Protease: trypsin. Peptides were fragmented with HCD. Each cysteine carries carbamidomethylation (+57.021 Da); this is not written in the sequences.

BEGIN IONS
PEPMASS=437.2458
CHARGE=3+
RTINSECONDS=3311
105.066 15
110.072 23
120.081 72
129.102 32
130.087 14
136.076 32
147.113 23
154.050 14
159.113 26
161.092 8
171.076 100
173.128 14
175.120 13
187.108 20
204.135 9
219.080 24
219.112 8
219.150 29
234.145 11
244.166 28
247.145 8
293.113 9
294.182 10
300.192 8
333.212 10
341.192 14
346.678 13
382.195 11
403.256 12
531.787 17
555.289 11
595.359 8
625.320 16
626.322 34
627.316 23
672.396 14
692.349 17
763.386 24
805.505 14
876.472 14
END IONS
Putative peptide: TSNTTPLHVLAR
Estimated confidence: 0.90
PTMs: none; Monoisotopic mass: 1308.7150 Da; Precursor error: +0.4 ppm; Explained intensity: 22%; Bonds covered: 3 of 11; Observed mass: 1308.716 Da; Residues the ladder does not order: T1-T5, P6-L7, H8-A11
Peak annotations:
- y1, 175.120
- y5, 595.359
- y7, 805.505
- y7^2+, 403.256
- b2-H2O, 171.076
- a2, 161.092
- imm H, 110.072